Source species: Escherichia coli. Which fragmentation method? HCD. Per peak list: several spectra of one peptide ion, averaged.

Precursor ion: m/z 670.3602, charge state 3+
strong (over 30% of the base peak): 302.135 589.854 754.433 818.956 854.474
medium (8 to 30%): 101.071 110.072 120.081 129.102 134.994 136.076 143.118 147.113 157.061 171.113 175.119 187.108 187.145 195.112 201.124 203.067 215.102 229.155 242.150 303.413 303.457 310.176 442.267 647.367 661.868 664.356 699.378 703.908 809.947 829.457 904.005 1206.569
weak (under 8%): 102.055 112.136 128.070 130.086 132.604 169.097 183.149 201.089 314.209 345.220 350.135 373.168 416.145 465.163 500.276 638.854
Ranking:
1. SDVAETLDPLRLPLQGER (confidence 0.99)
Chemical formula: C86H145N25O30
Share of listed intensity explained: 62%
Backbone bonds with an ion: 9 of 17
Taxon: Escherichia coli
Residues whose order the peaks leave open: S1-D2, P9-L12, P13-E17
Labelled peaks: 589.854 (y10++), 854.474 (y15++), 818.956 (y14++), 754.433 (y13++), 302.135 (b3), 203.067 (b2), 904.005 (y16++), 809.947 (y14-H2O++), 175.119 (y1), 703.908 (y12++), 187.108 (internal-DV-CO), 647.367 (y11++), 699.378 (y6), 171.113 (internal-VA), 242.150 (internal-LQ), 143.118 (internal-VA-CO), 101.071 (Imm-Q), 215.102 (internal-DV), 664.356 (precursor-H2O+++), 102.055 (Imm-E), 373.168 (b4), 201.089 (internal-AE), 638.854 (y11-NH3++)